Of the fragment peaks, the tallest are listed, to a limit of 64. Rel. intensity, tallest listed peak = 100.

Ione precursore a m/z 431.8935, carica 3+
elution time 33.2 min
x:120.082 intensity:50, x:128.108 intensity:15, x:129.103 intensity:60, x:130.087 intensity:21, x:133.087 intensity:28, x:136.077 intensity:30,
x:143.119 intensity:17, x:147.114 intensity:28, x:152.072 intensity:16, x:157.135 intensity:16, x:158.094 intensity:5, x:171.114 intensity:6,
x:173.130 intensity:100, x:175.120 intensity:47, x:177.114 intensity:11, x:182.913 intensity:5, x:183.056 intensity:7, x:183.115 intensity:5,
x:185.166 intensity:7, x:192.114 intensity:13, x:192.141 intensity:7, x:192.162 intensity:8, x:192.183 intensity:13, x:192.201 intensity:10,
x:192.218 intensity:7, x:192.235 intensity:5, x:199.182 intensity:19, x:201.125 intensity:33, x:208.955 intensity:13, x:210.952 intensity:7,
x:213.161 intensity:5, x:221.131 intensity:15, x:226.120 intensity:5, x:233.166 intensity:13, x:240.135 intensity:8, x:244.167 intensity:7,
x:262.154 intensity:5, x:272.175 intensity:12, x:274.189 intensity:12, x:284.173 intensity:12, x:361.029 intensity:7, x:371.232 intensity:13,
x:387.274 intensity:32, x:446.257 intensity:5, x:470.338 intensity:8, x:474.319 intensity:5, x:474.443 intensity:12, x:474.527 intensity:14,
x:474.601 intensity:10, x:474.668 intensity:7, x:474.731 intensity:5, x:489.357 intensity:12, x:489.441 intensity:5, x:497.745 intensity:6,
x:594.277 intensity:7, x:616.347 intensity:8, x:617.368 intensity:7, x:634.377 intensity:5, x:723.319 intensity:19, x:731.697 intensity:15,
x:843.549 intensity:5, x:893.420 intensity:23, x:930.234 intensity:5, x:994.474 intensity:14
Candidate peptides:
  TVVTGIEM[Oxidation]FH[Oxidation]K, low, 50%
  anything else, low, 50%
Observed mass: 1292.659 Da
Explained peaks: a2 = 173.130; y1-H2O = 129.103; Imm-F = 120.082; b2 = 201.125; y1 = 147.114; y7 = 893.420; y1-NH3 = 130.087; y5 = 723.319; y8 = 994.474; int. VTGI = 371.232; y4 = 594.277; y8(2+) = 497.745; b2-H2O = 183.115

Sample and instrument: Species of origin: Homo sapiens. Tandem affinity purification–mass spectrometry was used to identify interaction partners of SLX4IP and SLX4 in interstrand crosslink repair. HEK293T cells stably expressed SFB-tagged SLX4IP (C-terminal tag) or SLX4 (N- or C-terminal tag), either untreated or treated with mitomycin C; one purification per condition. The sample: strain: HEK293T; material: cells; treatment: untreated; extract: tandem affinity purification (streptavidin and S-protein beads). enzyme=trypsin. The peptide ions were fragmented by HCD; the mass spectrometer was Q Exactive.